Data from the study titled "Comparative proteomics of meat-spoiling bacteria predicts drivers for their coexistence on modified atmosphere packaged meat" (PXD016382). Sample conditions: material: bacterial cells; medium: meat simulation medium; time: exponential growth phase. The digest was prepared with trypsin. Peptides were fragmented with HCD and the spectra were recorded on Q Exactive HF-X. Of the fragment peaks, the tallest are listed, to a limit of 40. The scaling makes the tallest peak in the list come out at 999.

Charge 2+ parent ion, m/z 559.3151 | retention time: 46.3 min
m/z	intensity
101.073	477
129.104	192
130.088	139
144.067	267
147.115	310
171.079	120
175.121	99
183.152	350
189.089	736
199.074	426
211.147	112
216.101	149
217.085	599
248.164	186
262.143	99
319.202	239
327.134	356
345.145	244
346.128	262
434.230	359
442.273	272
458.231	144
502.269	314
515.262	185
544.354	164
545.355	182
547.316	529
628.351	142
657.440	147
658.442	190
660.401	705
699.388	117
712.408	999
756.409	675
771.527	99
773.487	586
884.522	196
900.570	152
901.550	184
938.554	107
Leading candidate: DTQLLLDATK, probability 0.99
Elemental formula: C48H84N12O18
Calculated mass: 1116.6027 Da
Error: +11.6 ppm
Share of listed intensity explained: 58%
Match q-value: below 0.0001
Neutral mass: 1116.616 Da
Fragment matches: immonium Q = 101.073, y1-H2O = 129.104, y1-NH3 = 130.088, y1 = 147.115, a2 = 189.089, b2-H2O = 199.074, b2 = 217.085, y2 = 248.164, y3 = 319.202, b3-H2O = 327.134, b3 = 345.145, y4 = 434.230, y8-H2O²⁺ = 442.273, b4 = 458.231, y5 = 547.316, y6 = 660.401, y7 = 773.487, y8-NH3 = 884.522, y8 = 901.550
Probable co-eluting peptide: RTGAEIAGPIPLPTER [z=3] - y1 = 175.121, y4 = 502.269, b5 = 515.262, b6 = 628.351, b7 = 699.388, y6 = 712.408, b8 = 756.409